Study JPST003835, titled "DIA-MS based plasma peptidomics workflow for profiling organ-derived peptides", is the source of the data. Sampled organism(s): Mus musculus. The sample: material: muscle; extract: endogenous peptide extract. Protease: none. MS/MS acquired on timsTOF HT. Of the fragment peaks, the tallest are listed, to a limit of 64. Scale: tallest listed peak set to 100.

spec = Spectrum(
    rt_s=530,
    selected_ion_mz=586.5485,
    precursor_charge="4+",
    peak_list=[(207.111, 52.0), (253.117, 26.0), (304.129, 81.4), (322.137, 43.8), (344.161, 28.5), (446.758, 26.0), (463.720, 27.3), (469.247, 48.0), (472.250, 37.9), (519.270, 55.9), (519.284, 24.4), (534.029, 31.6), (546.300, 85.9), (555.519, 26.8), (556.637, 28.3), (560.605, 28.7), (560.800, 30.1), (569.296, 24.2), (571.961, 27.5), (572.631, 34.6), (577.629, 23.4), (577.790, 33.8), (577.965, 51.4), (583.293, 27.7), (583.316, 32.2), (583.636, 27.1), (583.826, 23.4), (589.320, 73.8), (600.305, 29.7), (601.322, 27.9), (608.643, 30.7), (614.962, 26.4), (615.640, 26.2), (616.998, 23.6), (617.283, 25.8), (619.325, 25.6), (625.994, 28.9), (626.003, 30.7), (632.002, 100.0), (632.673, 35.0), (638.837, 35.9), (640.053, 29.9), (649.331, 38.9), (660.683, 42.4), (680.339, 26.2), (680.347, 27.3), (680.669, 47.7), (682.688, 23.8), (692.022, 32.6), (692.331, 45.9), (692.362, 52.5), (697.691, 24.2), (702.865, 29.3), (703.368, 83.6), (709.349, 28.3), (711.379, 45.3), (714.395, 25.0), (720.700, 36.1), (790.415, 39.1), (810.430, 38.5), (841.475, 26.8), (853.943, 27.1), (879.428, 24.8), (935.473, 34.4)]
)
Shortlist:
#1 KSQGAQLKSYGQQKSQQQSSF | near certain
Mods: none | Elemental formula: C99H159N31O35 | Monoisotopic mass: 2342.1615 Da | Bonds covered: 9 of 20 | Stretches of unproven order: K1-A5, L7-Y10, G11-Q12, K14-S15, Q18-S19, S20-F21
Fragment ions: y_2 253.117; y_3-H2O 322.137; b_5 472.250; b_10(2+) 546.300; b_6-NH3 583.293; b_16(3+) 583.316; b_6 600.305; b_17(3+) 625.994; b_12(2+) 638.837; b_19(3+) 697.691; b_13(2+) 702.865; b_15(2+) 810.430